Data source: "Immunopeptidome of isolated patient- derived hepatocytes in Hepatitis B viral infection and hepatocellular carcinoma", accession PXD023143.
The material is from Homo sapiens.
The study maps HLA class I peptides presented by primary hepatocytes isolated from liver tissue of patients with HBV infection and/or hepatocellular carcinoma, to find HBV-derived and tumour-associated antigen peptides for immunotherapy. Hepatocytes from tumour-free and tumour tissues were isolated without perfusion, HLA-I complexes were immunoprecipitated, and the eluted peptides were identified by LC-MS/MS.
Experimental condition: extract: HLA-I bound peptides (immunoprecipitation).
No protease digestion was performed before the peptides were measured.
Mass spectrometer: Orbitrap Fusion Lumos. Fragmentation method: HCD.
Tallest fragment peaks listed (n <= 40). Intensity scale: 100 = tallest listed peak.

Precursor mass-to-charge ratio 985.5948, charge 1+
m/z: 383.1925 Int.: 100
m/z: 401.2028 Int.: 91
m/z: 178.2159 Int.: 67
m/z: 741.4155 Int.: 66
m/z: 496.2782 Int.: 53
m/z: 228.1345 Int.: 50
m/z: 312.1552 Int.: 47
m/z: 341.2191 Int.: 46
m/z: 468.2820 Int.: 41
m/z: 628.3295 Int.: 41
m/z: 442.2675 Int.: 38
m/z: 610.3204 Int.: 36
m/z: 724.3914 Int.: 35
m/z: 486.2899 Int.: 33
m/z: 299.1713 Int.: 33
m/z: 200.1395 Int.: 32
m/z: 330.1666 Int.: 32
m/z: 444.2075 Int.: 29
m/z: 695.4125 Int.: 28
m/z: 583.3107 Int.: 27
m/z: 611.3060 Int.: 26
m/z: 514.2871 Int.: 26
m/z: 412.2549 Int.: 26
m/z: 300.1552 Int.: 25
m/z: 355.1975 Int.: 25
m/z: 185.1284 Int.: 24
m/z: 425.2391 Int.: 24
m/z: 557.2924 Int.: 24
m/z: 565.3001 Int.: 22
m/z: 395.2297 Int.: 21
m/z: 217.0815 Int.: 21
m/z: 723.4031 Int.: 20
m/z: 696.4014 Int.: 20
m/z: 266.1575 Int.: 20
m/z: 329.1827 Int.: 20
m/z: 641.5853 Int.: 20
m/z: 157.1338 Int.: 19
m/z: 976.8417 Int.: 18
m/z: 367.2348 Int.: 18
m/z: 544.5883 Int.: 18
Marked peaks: 185.13 (b2+ +AL), 300.16 (b3+ +D), 401.20 (b4+ +T), 514.29 (b5+ +I), 628.33 (b6+ +N), 741.42 (b7+ +I), 383.19 (b4-H2O+), 496.28 (b5-H2O+), 610.32 (b6-H2O+), 611.31 (b6-NH3+), 723.40 (b7-H2O+), 724.39 (b7-NH3+), 157.13 (a2+), 486.29 (a5+), 200.14 (int(IN-CO)), 217.08 (int(DT)), 228.13 (int(IN)), 312.16 (int(LDT-H2O)), 329.18 (int(TIN)), 330.17 (int(LDT)), 341.22 (int(INI)), 442.27 (int(TINI)), 444.21 (int(DTIN))
Match: ALDTINILL (99%)
Mods: none
Formula: C45H80N10O14
Theoretical neutral mass: 984.5855 Da
Error: +2.0 ppm
Intensity explained: 67%
Bonds covered: 6 of 8
Precursor neutral mass: 984.588 Da